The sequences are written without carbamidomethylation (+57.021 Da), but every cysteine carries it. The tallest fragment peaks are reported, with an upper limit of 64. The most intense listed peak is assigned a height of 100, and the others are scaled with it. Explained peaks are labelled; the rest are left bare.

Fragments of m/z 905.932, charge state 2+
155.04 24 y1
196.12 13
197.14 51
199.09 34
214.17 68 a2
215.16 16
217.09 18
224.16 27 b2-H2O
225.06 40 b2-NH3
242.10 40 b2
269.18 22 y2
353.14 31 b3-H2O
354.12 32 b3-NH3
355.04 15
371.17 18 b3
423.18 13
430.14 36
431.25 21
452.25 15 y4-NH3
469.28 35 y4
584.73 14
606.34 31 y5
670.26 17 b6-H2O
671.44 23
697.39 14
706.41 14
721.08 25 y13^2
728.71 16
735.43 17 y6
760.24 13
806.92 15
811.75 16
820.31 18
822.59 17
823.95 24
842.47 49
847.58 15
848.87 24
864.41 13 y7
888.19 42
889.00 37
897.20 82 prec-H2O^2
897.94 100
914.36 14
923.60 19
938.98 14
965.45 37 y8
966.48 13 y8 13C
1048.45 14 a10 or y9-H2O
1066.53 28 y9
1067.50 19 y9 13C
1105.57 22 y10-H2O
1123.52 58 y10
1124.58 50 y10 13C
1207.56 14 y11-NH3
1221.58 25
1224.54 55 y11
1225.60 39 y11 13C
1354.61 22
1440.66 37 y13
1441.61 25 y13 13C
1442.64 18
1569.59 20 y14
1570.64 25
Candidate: QLESETGTTEEHSLNK(+8.01) (confident)
Mods: a heavy SILAC label on K16
Intensity explained: 55%
Taxon: Homo sapiens
Observed mass: 1809.849 Da
Residues whose order the peaks leave open: Q1-L2, S4-E5, S13-L14

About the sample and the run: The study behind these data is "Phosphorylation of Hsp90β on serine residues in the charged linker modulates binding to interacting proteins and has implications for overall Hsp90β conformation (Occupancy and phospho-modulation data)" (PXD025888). The sample was obtained from Homo sapiens. Acquisition was done on Orbitrap Fusion. MS2 resolution: low (0.5 m/z tolerance).